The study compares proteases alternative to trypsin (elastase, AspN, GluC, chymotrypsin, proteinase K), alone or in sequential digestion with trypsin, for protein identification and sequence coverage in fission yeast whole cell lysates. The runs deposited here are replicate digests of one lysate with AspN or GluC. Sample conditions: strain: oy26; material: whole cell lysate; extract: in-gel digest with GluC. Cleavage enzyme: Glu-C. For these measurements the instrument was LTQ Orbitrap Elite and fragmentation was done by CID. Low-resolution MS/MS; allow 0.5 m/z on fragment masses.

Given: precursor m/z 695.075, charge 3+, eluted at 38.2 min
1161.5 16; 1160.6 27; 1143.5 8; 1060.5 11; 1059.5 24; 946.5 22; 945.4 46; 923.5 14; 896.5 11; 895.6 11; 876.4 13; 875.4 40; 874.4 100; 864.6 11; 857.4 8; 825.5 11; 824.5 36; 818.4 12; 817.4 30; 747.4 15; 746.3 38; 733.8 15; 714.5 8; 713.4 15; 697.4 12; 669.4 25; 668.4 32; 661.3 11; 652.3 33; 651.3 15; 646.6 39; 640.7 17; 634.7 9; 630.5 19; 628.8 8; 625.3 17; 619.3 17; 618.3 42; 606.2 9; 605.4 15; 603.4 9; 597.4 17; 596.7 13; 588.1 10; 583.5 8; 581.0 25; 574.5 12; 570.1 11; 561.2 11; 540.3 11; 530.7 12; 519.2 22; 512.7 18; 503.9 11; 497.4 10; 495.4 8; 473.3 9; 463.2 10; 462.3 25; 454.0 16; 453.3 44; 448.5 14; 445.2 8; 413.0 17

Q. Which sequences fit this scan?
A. {"KARALGVKVTNAGAKVRSQE": 0.99}

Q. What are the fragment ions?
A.
y8+: 874.4
y9+: 945.4
y5+: 618.3
y8+ 13C: 875.4
y6+: 746.3
b8+: 824.5
y19+++: 652.3
a7+: 668.4
y7+: 817.4
y11+: 1160.6
y11++: 581.0
b9++: 462.3
y10+: 1059.5
y4+: 519.2
y9+ 13C: 946.5
y12++: 630.5
b6+: 597.4
y5+ 13C: 619.3
b8++: 413.0
y11+ 13C: 1161.5
b12++: 605.4
y6+ 13C: 747.4
b9+: 923.5
y7+ 13C: 818.4
a9+ or b18-H2O++: 895.6
y17++: 864.6
y10+ 13C: 1060.5
b5+: 540.3
b10-H2O++: 503.9
b8+ 13C: 825.5
y9++: 473.3
y8-NH3+: 857.4
y18+++: 628.8
y11-NH3+: 1143.5

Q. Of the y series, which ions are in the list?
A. y4, y5, y6, y7, y8, y9, y10, y11, y12, y17, y18 and y19.

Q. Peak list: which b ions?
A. b5, b6, b8, b9 and b12.

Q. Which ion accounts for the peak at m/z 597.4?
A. m/z 597.4 is b6+: the first 6 residues (KARALG), charge 1+.